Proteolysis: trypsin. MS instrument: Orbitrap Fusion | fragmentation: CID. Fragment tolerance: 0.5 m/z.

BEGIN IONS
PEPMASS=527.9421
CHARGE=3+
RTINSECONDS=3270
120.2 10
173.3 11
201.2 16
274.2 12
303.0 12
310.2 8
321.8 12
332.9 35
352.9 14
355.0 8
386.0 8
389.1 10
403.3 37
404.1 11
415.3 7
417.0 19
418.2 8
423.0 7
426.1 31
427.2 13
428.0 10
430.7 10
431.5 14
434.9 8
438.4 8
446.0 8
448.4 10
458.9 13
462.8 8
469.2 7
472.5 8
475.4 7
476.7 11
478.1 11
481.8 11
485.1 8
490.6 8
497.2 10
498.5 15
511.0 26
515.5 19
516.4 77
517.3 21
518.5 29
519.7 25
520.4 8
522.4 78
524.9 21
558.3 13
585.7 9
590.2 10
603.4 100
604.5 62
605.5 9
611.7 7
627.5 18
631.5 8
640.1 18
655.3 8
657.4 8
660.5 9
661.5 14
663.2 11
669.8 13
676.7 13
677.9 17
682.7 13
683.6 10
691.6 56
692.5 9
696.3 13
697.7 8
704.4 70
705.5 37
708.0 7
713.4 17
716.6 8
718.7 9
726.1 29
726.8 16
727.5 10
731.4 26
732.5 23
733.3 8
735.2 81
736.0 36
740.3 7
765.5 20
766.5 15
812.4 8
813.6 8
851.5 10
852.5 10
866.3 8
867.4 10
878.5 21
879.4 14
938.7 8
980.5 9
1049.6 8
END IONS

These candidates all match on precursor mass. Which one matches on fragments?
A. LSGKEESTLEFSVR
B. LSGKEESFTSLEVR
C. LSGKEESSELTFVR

Choose B, LSGKEESFTSLEVR. How many b and y ions match? 15 for A, 20 for B and 14 for C.

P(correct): 99%
Peaks accounted for: 120.2 Imm-F | 201.2 b2 | 274.2 y2 | 403.3 y3 | 404.1 y3 iso1 | 426.1 y7(2+) | 516.4 y4 | 517.3 y4 iso1 | 522.4 precursor-H2O(3+) | 603.4 y5 | 691.6 y12(2+) | 704.4 y6 | 705.5 y6 iso1 | 713.4 b7-H2O | 731.4 b7 | 735.2 y13(2+) | 851.5 y7 | 878.5 b8 | 879.4 b8 iso1